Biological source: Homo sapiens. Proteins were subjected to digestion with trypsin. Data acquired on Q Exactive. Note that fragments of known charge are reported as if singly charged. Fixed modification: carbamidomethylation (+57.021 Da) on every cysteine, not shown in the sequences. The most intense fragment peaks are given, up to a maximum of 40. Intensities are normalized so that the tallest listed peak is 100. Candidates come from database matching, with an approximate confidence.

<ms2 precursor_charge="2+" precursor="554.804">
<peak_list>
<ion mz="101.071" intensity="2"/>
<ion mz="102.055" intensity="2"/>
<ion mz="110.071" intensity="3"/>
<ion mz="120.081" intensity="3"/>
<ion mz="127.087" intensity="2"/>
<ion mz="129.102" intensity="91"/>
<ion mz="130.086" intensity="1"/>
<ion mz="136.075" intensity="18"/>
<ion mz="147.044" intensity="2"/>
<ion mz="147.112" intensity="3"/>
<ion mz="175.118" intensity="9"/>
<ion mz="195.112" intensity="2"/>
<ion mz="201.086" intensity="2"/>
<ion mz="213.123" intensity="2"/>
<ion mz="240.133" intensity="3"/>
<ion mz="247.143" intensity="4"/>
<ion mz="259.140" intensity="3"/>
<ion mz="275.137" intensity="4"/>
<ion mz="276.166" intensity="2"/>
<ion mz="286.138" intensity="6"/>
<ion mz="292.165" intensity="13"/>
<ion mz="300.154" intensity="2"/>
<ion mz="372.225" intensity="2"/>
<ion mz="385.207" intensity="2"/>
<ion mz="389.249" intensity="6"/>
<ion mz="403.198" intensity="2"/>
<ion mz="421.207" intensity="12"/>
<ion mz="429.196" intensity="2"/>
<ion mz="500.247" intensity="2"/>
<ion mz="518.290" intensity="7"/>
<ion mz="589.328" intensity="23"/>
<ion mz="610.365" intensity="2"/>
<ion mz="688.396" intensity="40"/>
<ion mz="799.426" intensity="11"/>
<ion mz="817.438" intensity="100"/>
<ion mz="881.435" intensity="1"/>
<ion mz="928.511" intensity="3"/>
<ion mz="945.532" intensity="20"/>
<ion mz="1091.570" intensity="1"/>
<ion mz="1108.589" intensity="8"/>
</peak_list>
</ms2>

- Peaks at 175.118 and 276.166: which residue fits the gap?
  The observed gap, 101.048, agrees with the residue mass of threonine (T), 101.048.

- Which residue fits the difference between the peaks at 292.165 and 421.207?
  The peaks are 129.042 apart, matching glutamate (E) with residue mass 129.043.

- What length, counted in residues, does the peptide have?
  Its length is 9 residues.

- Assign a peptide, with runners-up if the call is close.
  YKEVAELTR
How sure: confident, 99%

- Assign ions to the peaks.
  [(102.055, "immonium E"), (136.075, "immonium Y"), (175.118, "y1"), (201.086, "int. AE"), (259.140, "y2-NH3"), (275.137, "b2-NH3"), (276.166, "y2"), (292.165, "b2"), (300.154, "int. EVA"), (372.225, "y3-NH3"), (389.249, "y3"), (403.198, "b3-H2O"), (421.207, "b3"), (429.196, "int. EVAE"), (518.290, "y4"), (589.328, "y5"), (688.396, "y6"), (799.426, "y7-H2O"), (817.438, "y7"), (928.511, "y8-NH3"), (945.532, "y8"), (1108.589, "precursor")]

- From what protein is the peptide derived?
  Spectrin beta chain, non-erythrocytic 1 (SPTBN1, Q01082), residues 831 to 839.

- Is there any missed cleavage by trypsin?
  1 found, after K2.